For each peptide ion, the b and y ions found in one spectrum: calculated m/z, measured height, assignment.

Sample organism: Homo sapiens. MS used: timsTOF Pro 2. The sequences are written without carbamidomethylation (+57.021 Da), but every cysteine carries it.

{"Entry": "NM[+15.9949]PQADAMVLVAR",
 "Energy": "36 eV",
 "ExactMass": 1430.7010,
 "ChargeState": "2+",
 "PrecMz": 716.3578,
 "mz_array": [246.156,262.086,345.224,458.309,487.197,557.377,558.234,673.261,688.417,744.298,759.455,874.482,875.339,945.519,974.407,1073.577,1170.630],
 "intensity_array": [638,1000,988,626,638,914,535,649,598,138,805,782,517,535,644,419,586],
 "ann": ["y2+","b2+","y3+","y4+","b4+","y5+","b5+","b6+","y6+","b7+","y7+","y8+","b8+","y9+","b9+","y10+","y11+"]}

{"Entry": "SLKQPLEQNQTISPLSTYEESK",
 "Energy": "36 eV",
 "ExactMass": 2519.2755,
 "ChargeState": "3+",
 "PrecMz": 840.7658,
 "mz_array": [457.277,519.783,527.259,554.330,634.336,655.293,677.840,690.878,734.394,756.341,796.456,843.373,924.515,1053.510,1140.542,1253.626,1267.664,1354.674],
 "intensity_array": [625,464,995,678,1000,446,891,446,858,346,261,228,464,858,640,270,753,303],
 "ann": ["b4+","b9++","y9++","b5+","b11++","y5+","y12++","b12++","b13++","y6+","b7+","y7+","b8+","y9+","y10+","y11+","b11+","y12+"]}

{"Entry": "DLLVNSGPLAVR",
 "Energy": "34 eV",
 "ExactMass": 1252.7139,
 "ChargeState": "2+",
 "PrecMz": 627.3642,
 "mz_array": [229.118,274.187,342.202,345.224,441.271,555.314,555.361,612.383,642.346,699.415,796.420,813.458,909.504,912.526,1025.610],
 "intensity_array": [421,252,352,310,352,290,370,546,412,292,276,1000,216,203,192],
 "ann": ["b2+","y2+","b3+","y3+","b4+","b5+","y5+","y6+","b6+","y7+","b8+","y8+","b9+","y9+","y10+"]}

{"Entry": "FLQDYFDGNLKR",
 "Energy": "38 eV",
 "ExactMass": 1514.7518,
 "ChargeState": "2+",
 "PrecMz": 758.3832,
 "mz_array": [303.214,416.298,504.245,587.362,667.309,702.389,849.458,1012.521,1127.548,1255.607],
 "intensity_array": [1000,327,500,308,543,461,793,793,380,486],
 "ann": ["y2+","y3+","b4+","y5+","b5+","y6+","y7+","y8+","y9+","y10+"]}

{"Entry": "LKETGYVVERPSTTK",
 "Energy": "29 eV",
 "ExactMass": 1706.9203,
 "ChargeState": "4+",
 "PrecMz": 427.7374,
 "mz_array": [248.160,371.229,409.722,436.240,459.256,508.790,510.274,529.298,533.293,689.394,692.361,791.430,818.437,917.505,1016.573,1019.541],
 "intensity_array": [1000,583,688,352,620,170,648,356,781,546,279,603,826,304,385,385],
 "ann": ["y2+","b3+","y7++","y4+","y8++","y9++","b9++","b5+","y5+","y6+","b6+","b7+","y7+","y8+","y9+","b9+"]}

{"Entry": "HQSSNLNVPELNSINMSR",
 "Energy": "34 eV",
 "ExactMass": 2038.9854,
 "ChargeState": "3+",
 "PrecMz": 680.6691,
 "mz_array": [440.189,507.234,553.765,554.232,580.790,620.318,667.316,707.350,781.359,821.393,880.427,889.928,934.477,1063.520,1160.573],
 "intensity_array": [417,685,53,781,1000,422,465,754,984,743,781,578,171,556,465],
 "ann": ["b4+","y4+","b10++","b5+","y10++","y5+","b6+","y6+","b7+","y7+","b8+","b16++","y8+","y9+","y10+"]}

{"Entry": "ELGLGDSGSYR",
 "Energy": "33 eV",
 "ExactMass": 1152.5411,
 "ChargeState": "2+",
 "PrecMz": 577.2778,
 "mz_array": [338.182,482.236,569.268,672.320,741.316],
 "intensity_array": [1000,837,940,915,846],
 "ann": ["y2+","y4+","y5+","b7+","y7+"]}

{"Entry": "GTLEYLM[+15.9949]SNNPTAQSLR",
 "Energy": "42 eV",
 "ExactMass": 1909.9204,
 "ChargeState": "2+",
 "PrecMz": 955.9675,
 "mz_array": [288.203,375.235,401.203,503.294,564.266,574.331,675.378,772.431,824.386,886.474,911.418,1000.517,1087.549,1139.504,1234.584,1347.669],
 "intensity_array": [663,829,456,1000,953,728,450,864,793,663,290,509,479,396,574,574],
 "ann": ["y2+","y3+","b4+","y4+","b5+","y5+","y6+","y7+","b7+","y8+","b8+","y9+","y10+","b10+","y11+","y12+"]}

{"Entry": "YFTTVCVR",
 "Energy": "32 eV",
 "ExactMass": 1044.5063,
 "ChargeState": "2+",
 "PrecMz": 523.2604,
 "mz_array": [274.187,412.187,434.218,513.234,533.286,634.334,735.382,882.450],
 "intensity_array": [225,240,290,230,540,1000,602,213],
 "ann": ["y2+","b3+","y3+","b4+","y4+","y5+","y6+","y7+"]}

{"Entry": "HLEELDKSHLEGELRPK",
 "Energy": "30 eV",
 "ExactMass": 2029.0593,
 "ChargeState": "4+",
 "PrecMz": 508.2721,
 "mz_array": [244.166,251.150,257.179,350.211,380.193,400.267,414.732,509.235,513.351,539.804,545.270,583.320,601.812,622.320,642.393,647.367,666.333,694.844,699.415,704.881,737.346,759.365,761.423,828.457,865.441,890.465,941.541,952.473,1078.600,1165.632],
 "intensity_array": [417,328,1000,460,381,510,632,719,490,321,480,715,394,404,391,265,367,397,553,420,351,89,420,298,801,298,285,301,573,344],
 "ann": ["y2+","b2+","y4++","y6++","b3+","y3+","y7++","b4+","y4+","y9++","b9++","y10++","b10++","b5+","y5+","y11++","b11++","b12++","y6+","y12++","b6+","b13++","y13++","y7+","b7+","y15++","y8+","b8+","y9+","y10+"]}

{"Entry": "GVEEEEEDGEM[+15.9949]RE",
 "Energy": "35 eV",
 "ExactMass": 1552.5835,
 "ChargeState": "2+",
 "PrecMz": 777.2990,
 "mz_array": [286.140,415.182,451.197,544.225,580.240,637.261,673.268,752.288,802.310,881.331,917.337,1010.373,1139.416,1268.458],
 "intensity_array": [772,418,533,375,788,734,1000,326,598,299,793,505,587,76],
 "ann": ["b3+","b4+","y3+","b5+","y4+","y5+","b6+","y6+","b7+","y7+","b8+","y8+","y9+","y10+"]}

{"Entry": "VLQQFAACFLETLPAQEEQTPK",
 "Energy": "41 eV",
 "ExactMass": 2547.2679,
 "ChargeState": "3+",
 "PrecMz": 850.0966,
 "mz_array": [341.218,514.256,570.798,616.345,687.382,758.420,930.453,1027.505,1065.519,1408.693],
 "intensity_array": [637,527,1000,630,515,430,788,691,479,715],
 "ann": ["b3+","y9++","y10++","b5+","b6+","b7+","y8+","y9+","b9+","b12+"]}

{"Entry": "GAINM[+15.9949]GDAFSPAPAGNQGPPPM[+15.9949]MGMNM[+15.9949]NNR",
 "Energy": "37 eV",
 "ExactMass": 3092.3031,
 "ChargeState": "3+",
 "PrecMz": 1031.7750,
 "mz_array": [739.804,889.365,893.382,980.414,1057.455,1148.504,1227.474],
 "intensity_array": [203,636,476,441,98,1000,573],
 "ann": ["y13++","y16++","b9+","b10+","y20++","b12+","y10+"]}

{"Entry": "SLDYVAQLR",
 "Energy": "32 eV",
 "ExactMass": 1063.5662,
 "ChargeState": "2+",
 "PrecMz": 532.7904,
 "mz_array": [288.203,316.150,416.262,479.214,487.299,586.367,749.430,864.457],
 "intensity_array": [231,193,143,166,513,606,284,1000],
 "ann": ["y2+","b3+","y3+","b4+","y4+","y5+","y6+","y7+"]}